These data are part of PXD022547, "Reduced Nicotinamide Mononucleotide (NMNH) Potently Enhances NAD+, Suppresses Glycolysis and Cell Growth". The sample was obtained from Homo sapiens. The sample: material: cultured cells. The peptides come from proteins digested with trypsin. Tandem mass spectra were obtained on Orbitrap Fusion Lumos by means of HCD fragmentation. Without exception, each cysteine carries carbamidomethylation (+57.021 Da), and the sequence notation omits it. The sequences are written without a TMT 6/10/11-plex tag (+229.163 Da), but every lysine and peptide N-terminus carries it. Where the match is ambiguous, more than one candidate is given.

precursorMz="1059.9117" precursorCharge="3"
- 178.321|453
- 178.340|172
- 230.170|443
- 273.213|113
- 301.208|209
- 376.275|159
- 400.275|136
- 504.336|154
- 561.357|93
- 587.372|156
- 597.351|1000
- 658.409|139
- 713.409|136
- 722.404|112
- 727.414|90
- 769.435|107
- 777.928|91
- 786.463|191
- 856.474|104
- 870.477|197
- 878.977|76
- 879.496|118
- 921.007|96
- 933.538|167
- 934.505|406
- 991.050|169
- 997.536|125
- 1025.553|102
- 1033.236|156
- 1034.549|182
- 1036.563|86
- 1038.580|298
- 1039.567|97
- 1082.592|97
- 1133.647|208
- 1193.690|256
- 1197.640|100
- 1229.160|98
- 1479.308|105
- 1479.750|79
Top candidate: AVTGYKDPYTGQQISLFQAM[+15.9949]QK
Posterior probability: 99%
Competing matches: none in contention
Modifications: oxidation on M20; Elemental formula: C135[13C]12H232N31[15N]3O41S; Calculated mass: 3176.7149 Da; Error: -0.5 ppm; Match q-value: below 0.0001; Protein match: Plectin (PLEC, Q15149); Residues: 2910-2931; Taxon: Homo sapiens; Precursor neutral mass: 3176.713 Da; Order not fixed by the main ion series: T3-Y5, K6-D7, P8-Y9, G11-Q12, F17-Q18, A19-M20
Identified fragments:
| m/z | ion |
|---|---|
| 230.170 | tag ion |
| 273.213 | a1 |
| 301.208 | b1 |
| 376.275 | y1 |
| 400.275 | b2 |
| 504.336 | y2 |
| 587.372 | y3-CH4SO |
| 597.351 | b7 2+ |
| 658.409 | y4-CH4SO |
| 722.404 | y4 |
| 727.414 | b9 2+ |
| 777.928 | b10 2+ |
| 786.463 | y5-CH4SO |
| 870.477 | b12 2+ |
| 933.538 | y6-CH4SO |
| 934.505 | b13 2+ |
| 991.050 | b14 2+ |
| 997.536 | y6 |
| 1025.553 | b15-H2O 2+ |
| 1034.549 | b15 2+ |
| 1038.580 | prec-CH4SO 3+ |
| 1082.592 | b16-NH3 2+ |
| 1133.647 | y8-CH4SO |
| 1193.690 | b7 |
| 1197.640 | y8 |
| 1229.160 | y17 2+ |